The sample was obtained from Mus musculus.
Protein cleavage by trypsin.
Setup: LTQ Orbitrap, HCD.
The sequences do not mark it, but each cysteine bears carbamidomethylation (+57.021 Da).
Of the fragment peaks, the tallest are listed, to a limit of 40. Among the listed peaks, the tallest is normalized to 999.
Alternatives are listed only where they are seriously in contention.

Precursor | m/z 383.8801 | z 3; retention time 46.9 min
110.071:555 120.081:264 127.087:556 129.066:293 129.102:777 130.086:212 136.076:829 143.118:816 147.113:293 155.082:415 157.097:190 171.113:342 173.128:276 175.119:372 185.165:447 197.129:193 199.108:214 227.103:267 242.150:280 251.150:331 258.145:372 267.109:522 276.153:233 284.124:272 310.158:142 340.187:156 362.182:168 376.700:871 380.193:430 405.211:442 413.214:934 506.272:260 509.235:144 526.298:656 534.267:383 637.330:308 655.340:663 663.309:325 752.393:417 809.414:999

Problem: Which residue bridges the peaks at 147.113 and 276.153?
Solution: Measured gap 129.040 versus residue mass 129.043: a match to glutamate (E).

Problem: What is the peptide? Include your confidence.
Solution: AGLVGPELHEK (confidence 99%)

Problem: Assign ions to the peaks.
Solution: H immonium 110.071, int. GP-28 127.087, b2 129.066, y1-18 129.102, y1-17 130.086, int. GL-28 143.118, y1 147.113, int. GP 155.082, int. VG 157.097, int. GL 171.113, int. PE-28 199.108, int. PE 227.103, b3 242.150, int. LH 251.150, y2-18 258.145, int. HE 267.109, y2 276.153, int. GPE 284.124, int. PEL 340.187, int. ELH-18 362.182, y6(2+) 376.700, int. ELH 380.193, y7(2+) 405.211, y3 413.214, int. ELHE 509.235, y4 526.298, y5-18 637.330, y5 655.340, y6 752.393, y7 809.414